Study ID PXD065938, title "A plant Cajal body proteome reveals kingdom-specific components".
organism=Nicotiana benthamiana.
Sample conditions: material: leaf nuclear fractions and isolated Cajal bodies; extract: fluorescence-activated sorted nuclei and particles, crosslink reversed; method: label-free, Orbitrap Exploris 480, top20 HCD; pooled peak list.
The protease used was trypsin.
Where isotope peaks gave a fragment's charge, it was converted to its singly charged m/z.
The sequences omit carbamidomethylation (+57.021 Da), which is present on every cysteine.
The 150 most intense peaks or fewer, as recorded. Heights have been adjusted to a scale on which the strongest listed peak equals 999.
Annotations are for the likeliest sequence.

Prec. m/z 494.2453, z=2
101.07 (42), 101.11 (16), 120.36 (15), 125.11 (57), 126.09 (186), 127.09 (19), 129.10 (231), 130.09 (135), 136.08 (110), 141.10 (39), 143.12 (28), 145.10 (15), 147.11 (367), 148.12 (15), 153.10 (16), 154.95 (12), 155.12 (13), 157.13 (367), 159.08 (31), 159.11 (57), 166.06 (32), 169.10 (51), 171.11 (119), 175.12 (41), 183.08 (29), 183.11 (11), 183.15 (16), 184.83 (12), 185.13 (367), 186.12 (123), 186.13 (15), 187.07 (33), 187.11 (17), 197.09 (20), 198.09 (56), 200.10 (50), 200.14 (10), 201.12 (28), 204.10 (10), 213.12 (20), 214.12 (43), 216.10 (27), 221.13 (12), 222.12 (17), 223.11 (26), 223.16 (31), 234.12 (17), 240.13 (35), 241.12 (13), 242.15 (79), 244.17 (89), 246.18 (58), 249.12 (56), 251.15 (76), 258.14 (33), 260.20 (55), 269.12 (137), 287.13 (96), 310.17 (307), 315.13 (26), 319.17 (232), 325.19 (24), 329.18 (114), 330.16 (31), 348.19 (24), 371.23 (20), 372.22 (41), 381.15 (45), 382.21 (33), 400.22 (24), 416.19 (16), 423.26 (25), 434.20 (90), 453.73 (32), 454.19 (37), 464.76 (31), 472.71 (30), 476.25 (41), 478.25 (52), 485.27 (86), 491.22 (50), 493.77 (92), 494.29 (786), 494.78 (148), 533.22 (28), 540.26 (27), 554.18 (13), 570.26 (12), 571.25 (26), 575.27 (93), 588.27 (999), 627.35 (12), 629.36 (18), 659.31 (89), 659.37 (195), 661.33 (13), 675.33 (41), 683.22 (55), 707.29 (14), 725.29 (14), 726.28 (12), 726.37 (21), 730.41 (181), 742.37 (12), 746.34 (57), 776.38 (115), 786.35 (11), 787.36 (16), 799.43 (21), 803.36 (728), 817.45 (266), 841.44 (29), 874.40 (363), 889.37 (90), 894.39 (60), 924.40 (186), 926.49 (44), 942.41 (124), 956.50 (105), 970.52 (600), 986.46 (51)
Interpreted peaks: 157.13 is a2; 175.12 is y1; 185.13 is b2; 186.13 is b2 isotope; 198.09 is internal AGS-H2O; 216.10 is internal AGS; 242.15 is b3; 287.13 is internal AGSA; 319.17 is y3; 329.18 is b4; 330.16 is y7++; 372.22 is a5; 382.21 is b5-H2O; 400.22 is b5; 416.19 is y4-H2O; 434.20 is y4; 491.22 is y5; 570.26 is y6-H2O; 571.25 is y6-NH3; 588.27 is y6; 659.31 is y7; 746.34 is y8; 803.36 is y9; 874.40 is y10
Rank 1: IAGSAPGN(+0.98)GSR
Estimated probability: 0.99
Modified residues: deamidation on N8 | Chemical formula: C39H66N14O16 | Theoretical neutral mass: 986.4781 Da | Bonds covered: 9 of 10 | Residues whose order the peaks leave open: G9-S10